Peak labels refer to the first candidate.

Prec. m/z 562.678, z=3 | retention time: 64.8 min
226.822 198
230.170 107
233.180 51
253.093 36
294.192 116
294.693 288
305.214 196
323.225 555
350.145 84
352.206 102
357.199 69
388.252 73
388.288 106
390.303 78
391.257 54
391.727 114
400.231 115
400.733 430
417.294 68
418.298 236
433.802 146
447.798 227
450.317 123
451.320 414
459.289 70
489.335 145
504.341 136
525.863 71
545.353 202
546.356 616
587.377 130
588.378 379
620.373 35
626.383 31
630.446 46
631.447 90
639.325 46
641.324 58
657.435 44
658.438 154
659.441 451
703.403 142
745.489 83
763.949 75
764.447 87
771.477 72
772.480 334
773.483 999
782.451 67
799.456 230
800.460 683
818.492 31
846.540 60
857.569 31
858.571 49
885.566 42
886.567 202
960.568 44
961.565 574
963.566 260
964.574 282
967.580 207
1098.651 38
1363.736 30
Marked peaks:
773.483  b5+
800.460  y4+
546.356  b3+
659.441  b4+
400.733  y4++
451.320  y1+
588.378  y2+
294.693  y2++
418.298  b1+
886.567  b6+
305.214  tag ion
489.335  b2+
703.403  y3+
391.727  y4-H2O++
352.206  y3++
631.447  a4+
350.145  int. PDH
745.489  a5+
390.303  a1+
782.451  y4-H2O+
858.571  a6+
1098.651  b8+
253.093  int. DH
ID: [TMTpro]-IAGINIPDHK[TMTpro] [99%]
Elemental formula: C64[13C]14H130N16[15N]4O20; Backbone bonds with an ion: 9 of 9; Precursor neutral mass: 1685.012 Da

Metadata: For digestion, trypsin was used. Measured on Orbitrap Fusion Lumos.